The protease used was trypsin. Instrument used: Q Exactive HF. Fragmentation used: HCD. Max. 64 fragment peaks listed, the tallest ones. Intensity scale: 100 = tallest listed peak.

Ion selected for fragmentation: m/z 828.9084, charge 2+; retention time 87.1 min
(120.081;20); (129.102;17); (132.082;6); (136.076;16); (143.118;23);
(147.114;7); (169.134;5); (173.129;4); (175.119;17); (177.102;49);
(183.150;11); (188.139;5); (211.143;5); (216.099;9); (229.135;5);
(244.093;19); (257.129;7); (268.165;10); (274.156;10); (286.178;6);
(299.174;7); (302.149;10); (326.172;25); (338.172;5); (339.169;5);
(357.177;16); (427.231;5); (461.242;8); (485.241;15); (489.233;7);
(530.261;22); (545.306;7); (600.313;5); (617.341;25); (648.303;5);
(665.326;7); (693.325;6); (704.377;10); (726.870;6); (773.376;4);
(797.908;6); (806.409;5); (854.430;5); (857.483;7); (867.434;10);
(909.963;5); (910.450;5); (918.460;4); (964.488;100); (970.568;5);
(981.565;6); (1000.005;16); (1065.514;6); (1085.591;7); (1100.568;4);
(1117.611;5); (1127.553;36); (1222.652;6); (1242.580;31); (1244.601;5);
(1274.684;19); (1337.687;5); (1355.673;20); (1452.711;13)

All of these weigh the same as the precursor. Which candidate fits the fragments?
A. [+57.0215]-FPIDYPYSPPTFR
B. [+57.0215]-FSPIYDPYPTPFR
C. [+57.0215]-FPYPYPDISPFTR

[+57.0215]-FPIDYPYSPPTFR, option A. The b and y ion matches total 12 for A, 5 for B and 5 for C.

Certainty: 85%
Peaks accounted for: {"y8": 964.488, "a1": 177.102, "y9": 1127.553, "y10": 1242.580, "int PID": 326.172, "y5": 617.341, "b4": 530.261, "y11": 1355.673, "Imm-F": 120.081, "y1": 175.119, "Imm-Y": 136.076, "y12": 1452.711, "int PI-CO": 183.150, "y7": 867.434, "b2": 302.149, "a2": 274.156, "y6": 704.377, "a5": 665.326, "int PIDY": 489.233, "b5": 693.325, "y5-NH3": 600.313, "int PI": 211.143}